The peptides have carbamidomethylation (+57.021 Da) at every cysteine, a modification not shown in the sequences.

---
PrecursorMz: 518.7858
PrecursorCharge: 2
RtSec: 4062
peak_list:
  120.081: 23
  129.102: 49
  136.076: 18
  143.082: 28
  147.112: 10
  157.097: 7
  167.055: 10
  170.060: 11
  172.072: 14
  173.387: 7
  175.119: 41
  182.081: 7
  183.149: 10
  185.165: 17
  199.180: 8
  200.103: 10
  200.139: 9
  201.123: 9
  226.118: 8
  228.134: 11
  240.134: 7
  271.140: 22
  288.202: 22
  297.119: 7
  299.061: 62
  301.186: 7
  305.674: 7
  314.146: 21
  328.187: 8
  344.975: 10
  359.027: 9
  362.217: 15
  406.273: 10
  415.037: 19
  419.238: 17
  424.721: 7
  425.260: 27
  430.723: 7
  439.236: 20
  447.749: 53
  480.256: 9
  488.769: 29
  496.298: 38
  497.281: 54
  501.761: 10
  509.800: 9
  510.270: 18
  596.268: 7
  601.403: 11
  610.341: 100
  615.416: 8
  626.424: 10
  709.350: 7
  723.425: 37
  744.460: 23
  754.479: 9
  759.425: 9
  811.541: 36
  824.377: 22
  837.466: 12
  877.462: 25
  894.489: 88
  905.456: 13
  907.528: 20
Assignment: [Carbamyl]-VGNLNAHLR
Match probability: 45%
Other contenders: [Carbamyl]-VGNINAHLR - 45%
Interpreted peaks (first sequence): 143.082 (b(1)), 172.072 (internal GN), 175.119 (y(1)), 200.103 (b(2)), 200.139 (internal NL-CO), 228.134 (internal NL), 288.202 (y(2)), 297.119 (b(3)-NH3), 305.674 (y(5)++), 314.146 (b(3)), 362.217 (y(6)++), 419.238 (y(7)++), 425.260 (y(3)), 439.236 (y(8)-NH3++), 447.749 (y(8)++), 496.298 (y(4)), 510.270 (parent-NH3++), 610.341 (y(5)), 723.425 (y(6)), 837.466 (y(7)), 877.462 (y(8)-NH3), 894.489 (y(8))

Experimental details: The sample: organism: human gut microbiota; material: fecal microbes (stool). Protein digestion was performed with trypsin. For these measurements the instrument was Orbitrap Fusion and fragmentation was done by HCD.